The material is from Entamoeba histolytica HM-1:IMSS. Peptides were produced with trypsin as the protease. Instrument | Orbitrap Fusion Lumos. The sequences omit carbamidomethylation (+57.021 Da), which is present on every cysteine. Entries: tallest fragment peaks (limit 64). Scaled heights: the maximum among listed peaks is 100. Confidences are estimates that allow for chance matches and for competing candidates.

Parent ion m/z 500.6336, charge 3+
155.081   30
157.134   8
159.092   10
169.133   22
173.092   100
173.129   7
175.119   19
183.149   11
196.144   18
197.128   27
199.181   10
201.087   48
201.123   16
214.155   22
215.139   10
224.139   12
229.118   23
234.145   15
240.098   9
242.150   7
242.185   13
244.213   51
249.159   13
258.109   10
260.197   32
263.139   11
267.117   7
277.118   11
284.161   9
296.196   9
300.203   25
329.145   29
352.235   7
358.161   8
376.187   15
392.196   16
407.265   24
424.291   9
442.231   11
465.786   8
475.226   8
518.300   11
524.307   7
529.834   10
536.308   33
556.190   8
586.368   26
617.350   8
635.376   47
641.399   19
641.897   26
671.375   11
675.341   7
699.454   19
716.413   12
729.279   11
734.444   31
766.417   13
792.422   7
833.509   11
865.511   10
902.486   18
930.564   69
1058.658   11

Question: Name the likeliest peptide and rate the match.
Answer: AEQIKPVVVEFLK (confidence 99%)

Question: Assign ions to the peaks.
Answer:
y2 260.197
y3 407.265
y4 536.308
y5 635.376
y6 734.444
y7 833.509
y8 930.564
y8²⁺ 465.786
y9 1058.658
y9²⁺ 529.834
b2 201.087
b3 329.145
b4 442.231
b8 865.511
y2-H2O 242.185
y4-H2O 518.300
y11-H2O²⁺ 641.399
y11-NH3²⁺ 641.897
a2 173.092
internal-PV-CO 169.133
internal-PV 197.128
internal-VE-CO 201.123
internal-QI-CO 214.155
internal-VE 229.118
internal-EQ-H2O 240.098
internal-QI 242.150
internal-EQ 258.109
internal-EF 277.118
internal-PVV 296.196
internal-VEF 376.187
internal-KPVV 424.291
internal-PVVVE 524.307
internal-PVVVEF 671.375

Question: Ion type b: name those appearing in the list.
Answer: b2, b3, b4 and b8.

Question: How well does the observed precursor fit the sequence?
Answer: The calculated m/z equals 500.6326; accordingly, the error equals +2.0 ppm.

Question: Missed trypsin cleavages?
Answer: It has none.